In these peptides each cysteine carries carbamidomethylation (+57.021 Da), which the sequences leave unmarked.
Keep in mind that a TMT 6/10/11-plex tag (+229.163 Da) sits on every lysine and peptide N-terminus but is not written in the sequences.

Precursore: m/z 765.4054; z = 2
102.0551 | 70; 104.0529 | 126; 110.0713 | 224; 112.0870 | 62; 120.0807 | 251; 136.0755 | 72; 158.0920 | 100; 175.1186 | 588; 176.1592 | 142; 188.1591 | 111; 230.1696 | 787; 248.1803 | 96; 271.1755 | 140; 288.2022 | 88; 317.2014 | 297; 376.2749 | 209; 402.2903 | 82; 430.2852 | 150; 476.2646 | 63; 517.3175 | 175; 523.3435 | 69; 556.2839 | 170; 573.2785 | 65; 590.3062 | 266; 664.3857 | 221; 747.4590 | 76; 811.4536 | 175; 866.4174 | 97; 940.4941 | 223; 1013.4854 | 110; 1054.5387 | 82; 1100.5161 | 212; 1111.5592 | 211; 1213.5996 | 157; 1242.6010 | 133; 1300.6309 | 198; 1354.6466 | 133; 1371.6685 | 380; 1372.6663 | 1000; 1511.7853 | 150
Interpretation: SLSFFENGMLR (very strong)
Formula: C66[13C]4H109N16[15N]O19S
Theoretical neutral mass: 1528.7911 Da
Error: +3.4 ppm
Matched intensity: 62%
Cleavages seen: 10 of 10
Protein: Beta-sarcoglycan (NEMVEDRAFT_v1g242600, A7S3G6)
Position in protein: 138-148
Observed mass: 1528.796 Da
Residues whose order the peaks leave open: none
Peaks accounted for: 102.0551 Imm-E, 104.0529 Imm-M, 112.0870 Imm-R-NH3, 120.0807 Imm-F, 158.0920 y(1)-NH3, 175.1186 y(1), 230.1696 cleaved tag, 271.1755 y(2)-NH3, 288.2022 y(2), 317.2014 b(1), 402.2903 a(2), 430.2852 b(2), 476.2646 y(4), 517.3175 b(3), 573.2785 y(5)-NH3, 590.3062 y(5), 664.3857 b(4), 811.4536 b(5), 866.4174 y(7), 940.4941 b(6), 1013.4854 y(8), 1054.5387 b(7), 1100.5161 y(9), 1111.5592 b(8), 1213.5996 y(10), 1242.6010 b(9)

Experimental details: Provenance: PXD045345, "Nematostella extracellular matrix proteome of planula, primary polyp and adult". The sample was obtained from Nematostella vectensis. Sample details: material: decellularized mesoglea (extracellular matrix). Cleaved with trypsin. For these measurements the instrument was Q Exactive.